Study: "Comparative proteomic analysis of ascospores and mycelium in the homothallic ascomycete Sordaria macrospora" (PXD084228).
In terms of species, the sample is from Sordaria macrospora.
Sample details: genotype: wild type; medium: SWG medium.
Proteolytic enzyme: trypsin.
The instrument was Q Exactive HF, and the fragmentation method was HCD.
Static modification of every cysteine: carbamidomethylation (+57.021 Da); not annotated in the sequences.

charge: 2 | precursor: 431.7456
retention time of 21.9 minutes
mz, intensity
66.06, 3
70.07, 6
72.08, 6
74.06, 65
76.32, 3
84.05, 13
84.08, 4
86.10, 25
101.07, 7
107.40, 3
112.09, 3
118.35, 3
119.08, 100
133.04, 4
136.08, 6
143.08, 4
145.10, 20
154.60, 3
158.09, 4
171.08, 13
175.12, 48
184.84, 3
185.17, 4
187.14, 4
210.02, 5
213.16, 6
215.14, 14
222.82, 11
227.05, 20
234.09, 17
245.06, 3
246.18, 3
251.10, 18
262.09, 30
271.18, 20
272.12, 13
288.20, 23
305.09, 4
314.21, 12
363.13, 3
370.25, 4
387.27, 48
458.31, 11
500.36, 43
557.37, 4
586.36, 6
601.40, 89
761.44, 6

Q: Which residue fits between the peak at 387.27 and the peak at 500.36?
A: A difference of 113.09 is observed; it matches leucine or isoleucine (L/I), residue mass 113.08.

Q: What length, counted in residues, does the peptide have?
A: The peptide has 7 residues.

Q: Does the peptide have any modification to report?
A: No, none.

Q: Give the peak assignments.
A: {"y1 +R": 175.12, "y2 +L": 288.20, "y3 +V": 387.27, "y4 +L": 500.36, "y5 +T": 601.40, "y6 +C": 761.44, "b2 +TC": 262.09, "b3 +T": 363.13, "y1-NH3": 158.09, "y2-NH3": 271.18, "y3-NH3": 370.25, "a1": 74.06, "a2": 234.09, "int. LV-CO": 185.17, "int. TL-CO": 187.14, "int. LV": 213.16, "int. TL": 215.14, "int. TLV": 314.21, "Imm-V": 72.08, "Imm-L/I": 86.10, "Imm-R-NH3": 112.09, "Imm-C(cam)": 133.04}

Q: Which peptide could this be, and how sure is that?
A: TCTLVLR
Confidence: very high

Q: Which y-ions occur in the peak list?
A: y1, y2, y3, y4, y5 and y6.

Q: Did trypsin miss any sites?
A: It has none.

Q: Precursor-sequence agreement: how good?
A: theoretical_mz=431.7444; error=+2.8 ppm.